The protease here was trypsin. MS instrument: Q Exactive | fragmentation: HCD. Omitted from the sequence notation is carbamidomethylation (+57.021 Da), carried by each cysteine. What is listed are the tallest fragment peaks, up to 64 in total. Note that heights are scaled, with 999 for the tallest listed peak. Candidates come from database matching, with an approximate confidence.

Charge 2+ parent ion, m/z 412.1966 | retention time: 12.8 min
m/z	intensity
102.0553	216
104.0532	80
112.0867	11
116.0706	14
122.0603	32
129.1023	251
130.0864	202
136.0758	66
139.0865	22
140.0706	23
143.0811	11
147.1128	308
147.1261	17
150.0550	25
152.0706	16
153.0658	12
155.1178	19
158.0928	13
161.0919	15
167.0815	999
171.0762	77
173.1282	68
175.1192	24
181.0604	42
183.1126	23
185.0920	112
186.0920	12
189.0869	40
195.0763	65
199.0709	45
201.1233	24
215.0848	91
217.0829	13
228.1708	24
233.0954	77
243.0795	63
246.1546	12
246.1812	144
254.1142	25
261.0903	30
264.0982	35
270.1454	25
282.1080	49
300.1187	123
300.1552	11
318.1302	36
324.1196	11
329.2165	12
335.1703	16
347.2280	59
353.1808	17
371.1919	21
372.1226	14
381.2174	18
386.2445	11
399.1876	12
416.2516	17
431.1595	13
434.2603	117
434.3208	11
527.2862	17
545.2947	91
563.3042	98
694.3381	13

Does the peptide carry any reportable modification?
No modifications to list.

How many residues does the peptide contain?
The peptide has 7 residues.

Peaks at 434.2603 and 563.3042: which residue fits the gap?
A difference of 129.0439 is observed; it matches glutamate (E), residue mass 129.0426.

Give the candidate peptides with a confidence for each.
EMESTVK, firm, 99%

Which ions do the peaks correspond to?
[(147.11, "y1"), (246.18, "y2"), (347.23, "y3"), (434.26, "y4"), (563.30, "y5"), (694.34, "y6"), (261.09, "b2"), (129.10, "y1-H2O"), (130.09, "y1-NH3"), (228.17, "y2-H2O"), (329.22, "y3-H2O"), (416.25, "y4-H2O"), (545.29, "y5-H2O"), (243.08, "b2-H2O"), (372.12, "b3-H2O"), (102.06, "a1"), (233.10, "a2"), (300.12, "internal EST-H2O"), (318.13, "internal EST"), (104.05, "imm(M)")]

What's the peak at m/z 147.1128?
m/z 147.1128: y1, the last residue (K), charge 1+.

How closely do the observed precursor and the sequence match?
We calculate m/z 412.1969, so the error is -0.8 ppm.

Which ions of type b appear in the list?
b2.